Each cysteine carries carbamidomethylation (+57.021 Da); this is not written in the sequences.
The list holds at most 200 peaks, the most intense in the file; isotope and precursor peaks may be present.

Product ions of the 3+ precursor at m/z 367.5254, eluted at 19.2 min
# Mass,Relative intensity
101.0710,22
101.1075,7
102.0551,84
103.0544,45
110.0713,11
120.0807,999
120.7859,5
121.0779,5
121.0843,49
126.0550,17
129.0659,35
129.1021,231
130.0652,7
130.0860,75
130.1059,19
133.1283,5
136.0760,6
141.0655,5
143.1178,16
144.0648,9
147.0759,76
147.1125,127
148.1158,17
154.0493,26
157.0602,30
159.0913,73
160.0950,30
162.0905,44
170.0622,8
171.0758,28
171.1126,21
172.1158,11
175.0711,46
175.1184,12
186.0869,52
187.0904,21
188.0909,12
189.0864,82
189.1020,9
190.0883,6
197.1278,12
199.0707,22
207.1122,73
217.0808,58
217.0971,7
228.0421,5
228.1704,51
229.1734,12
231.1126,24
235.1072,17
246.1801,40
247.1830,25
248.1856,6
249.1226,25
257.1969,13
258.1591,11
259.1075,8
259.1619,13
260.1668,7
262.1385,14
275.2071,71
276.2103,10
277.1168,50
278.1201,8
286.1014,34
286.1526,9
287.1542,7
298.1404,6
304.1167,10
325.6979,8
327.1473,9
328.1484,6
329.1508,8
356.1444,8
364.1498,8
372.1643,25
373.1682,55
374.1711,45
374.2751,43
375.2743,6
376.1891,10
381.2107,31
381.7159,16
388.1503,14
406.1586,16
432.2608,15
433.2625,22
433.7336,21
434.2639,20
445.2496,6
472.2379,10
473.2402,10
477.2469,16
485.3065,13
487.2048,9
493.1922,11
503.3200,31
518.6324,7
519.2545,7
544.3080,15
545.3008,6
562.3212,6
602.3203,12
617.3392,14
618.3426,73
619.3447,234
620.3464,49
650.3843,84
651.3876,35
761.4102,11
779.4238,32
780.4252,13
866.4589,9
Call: FSSEFEVKK
How sure: high
Modified residues: none
Formula: C51H77N11O16
Calculated monoisotopic mass: 1099.5550 Da
Mass error: -0.5 ppm
Matched intensity: 65%
Backbone bonds with an ion: 8 of 8
Peak labels:
101.11 → imm. K
102.06 → imm. E
120.08 → imm. F
121.08 → imm. F M+1
129.10 → y(1)-H2O
130.09 → y(1)-NH3
130.11 → y(1)-H2O M+1
147.08 → internal-SS-CO
147.11 → y(1)
148.12 → y(1) M+1
157.06 → internal-SS-H2O
175.07 → internal-SS
189.09 → internal-SE-CO
190.09 → internal-SE-CO M+1
199.07 → internal-SE-H2O
207.11 → a(2)
217.08 → internal-SE
217.10 → b(2)-H2O
228.17 → internal-VK
229.17 → internal-VK M+1
235.11 → b(2)
249.12 → internal-EF-CO
257.20 → y(2)-H2O
259.11 → internal-EF-H2O
275.21 → y(2)
276.21 → y(2) M+1
277.12 → internal-EF
278.12 → internal-EF M+1
325.70 → y(5)++
364.15 → internal-SEF
374.28 → y(3)
381.21 → y(6)-H2O++
381.72 → y(6)-H2O++ M+1
388.15 → internal-EFE-H2O
406.16 → internal-EFE
433.73 → y(7)++
477.25 → y(8)++
485.31 → y(4)-H2O
493.19 → internal-SEFE
503.32 → y(4)
650.38 → y(5)
651.39 → y(5) M+1
761.41 → y(6)-H2O
779.42 → y(6)
780.43 → y(6) M+1
866.46 → y(7)

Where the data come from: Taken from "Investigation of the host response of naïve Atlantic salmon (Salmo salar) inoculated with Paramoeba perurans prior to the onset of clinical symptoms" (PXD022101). Species of origin: Salmo salar. The sample: material: blood serum. Digestion: trypsin. Instrument: Q Exactive; fragmentation: HCD.